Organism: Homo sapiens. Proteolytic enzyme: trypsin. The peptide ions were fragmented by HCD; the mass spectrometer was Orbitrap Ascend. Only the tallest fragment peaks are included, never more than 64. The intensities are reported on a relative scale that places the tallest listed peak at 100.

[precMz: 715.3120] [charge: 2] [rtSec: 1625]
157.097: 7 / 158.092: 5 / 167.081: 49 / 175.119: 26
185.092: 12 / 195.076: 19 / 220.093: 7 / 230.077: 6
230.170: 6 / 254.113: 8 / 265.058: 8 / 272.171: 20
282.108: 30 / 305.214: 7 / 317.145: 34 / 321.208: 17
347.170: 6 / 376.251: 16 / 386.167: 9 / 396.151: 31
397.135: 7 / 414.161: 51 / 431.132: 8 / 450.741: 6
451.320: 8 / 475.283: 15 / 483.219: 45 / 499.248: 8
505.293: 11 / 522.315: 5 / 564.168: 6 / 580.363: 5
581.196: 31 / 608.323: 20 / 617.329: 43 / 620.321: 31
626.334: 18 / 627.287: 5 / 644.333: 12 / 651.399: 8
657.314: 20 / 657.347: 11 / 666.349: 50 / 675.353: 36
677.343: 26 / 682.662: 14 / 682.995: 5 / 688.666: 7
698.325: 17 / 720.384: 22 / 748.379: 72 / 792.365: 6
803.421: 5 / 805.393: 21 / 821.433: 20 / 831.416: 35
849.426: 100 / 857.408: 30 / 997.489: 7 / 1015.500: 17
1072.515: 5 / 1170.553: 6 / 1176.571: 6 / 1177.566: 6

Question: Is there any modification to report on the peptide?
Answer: Yes. The peptide carries the following: a TMTpro tag on the N-terminus and phosphorylation on S8.

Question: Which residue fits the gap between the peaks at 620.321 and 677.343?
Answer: For a gap of 57.022, the match is glycine (G), with residue mass 57.021.

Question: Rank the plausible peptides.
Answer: (+304.21)-AEDGATPS(+79.97)PSN, confident

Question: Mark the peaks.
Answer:
- y2, 220.093
- y3, 317.145
- y5, 581.196
- b1, 376.251
- b2, 505.293
- b3, 620.321
- b4, 677.343
- b5, 748.379
- b6, 849.426
- y4-H3PO4, 386.167
- y5-H3PO4, 483.219
- y5-NH3, 564.168
- b6-H2O, 831.416
- b8-H3PO4, 1015.500
- a5, 720.384
- a6, 821.433
- whole tag, 305.214

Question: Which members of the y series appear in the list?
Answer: y2, y3 and y5.

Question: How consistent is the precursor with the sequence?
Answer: Calculated m/z 715.3120 implies an error of 0.0 ppm.